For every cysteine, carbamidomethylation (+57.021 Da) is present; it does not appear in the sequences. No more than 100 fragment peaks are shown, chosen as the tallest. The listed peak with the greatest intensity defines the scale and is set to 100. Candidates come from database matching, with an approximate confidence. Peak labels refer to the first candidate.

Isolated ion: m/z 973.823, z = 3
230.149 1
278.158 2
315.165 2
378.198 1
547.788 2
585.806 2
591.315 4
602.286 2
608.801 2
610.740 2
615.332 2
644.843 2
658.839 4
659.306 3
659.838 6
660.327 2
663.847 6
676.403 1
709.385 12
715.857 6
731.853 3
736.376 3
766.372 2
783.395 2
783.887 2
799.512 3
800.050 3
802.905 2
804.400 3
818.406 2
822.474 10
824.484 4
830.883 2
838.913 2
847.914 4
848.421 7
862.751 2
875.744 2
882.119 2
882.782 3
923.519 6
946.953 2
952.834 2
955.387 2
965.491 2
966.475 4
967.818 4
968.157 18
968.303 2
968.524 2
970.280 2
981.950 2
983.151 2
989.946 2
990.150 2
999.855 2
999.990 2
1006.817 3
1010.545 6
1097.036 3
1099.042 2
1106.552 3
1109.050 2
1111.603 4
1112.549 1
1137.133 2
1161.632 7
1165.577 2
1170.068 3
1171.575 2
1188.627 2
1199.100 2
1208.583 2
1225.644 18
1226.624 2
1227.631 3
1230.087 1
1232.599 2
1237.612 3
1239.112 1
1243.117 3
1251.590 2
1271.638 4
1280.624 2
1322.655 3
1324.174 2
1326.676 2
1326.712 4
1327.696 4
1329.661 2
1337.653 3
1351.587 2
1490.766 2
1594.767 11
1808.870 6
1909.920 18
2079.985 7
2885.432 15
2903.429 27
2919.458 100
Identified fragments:
m/z 709.385: y6
m/z 822.474: y7
m/z 923.519: y8
m/z 1010.545: y9
m/z 1111.603: y10
m/z 1225.644: y11
m/z 1326.676: y12
m/z 663.847: y12^2
m/z 966.475: y17^2
m/z 1271.638: y22^2
m/z 378.198: b3
m/z 591.315: b5
m/z 1188.627: b10
m/z 658.839: b11^2
m/z 715.857: b12^2
m/z 847.914: b14^2
m/z 1808.870: b15
m/z 1909.920: b16
m/z 1170.068: b20^2
m/z 1251.590: b21^2
m/z 230.149: y2-H2O
m/z 547.788: y10-NH3^2
m/z 736.376: y13-H2O^2
m/z 1171.575: b10-NH3
m/z 585.806: b10-H2O^2
m/z 838.913: b14-H2O^2
m/z 946.953: b16-NH3^2
m/z 2079.985: b18-H2O
m/z 1097.036: b19-H2O^2
m/z 967.818: parent-H2O^3
m/z 968.157: parent-NH3^3
m/z 2919.458: parent
m/z 315.165: internal-TNV
m/z 848.421: b14^2 13C
Plausible peptides:
1. YLTNVLM[Oxidation]HSLQNYTNTSTIQYGLTK 0.50
2. YLTNVIM[Oxidation]HSLQNYTNTSTIQYGLTK 0.50
Precursor neutral mass: 2918.447 Da

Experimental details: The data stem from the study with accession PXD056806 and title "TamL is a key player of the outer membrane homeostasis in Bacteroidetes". The sample was obtained from Flavobacterium johnsoniae. The proteins had been digested by trypsin. Run on timsTOF Pro.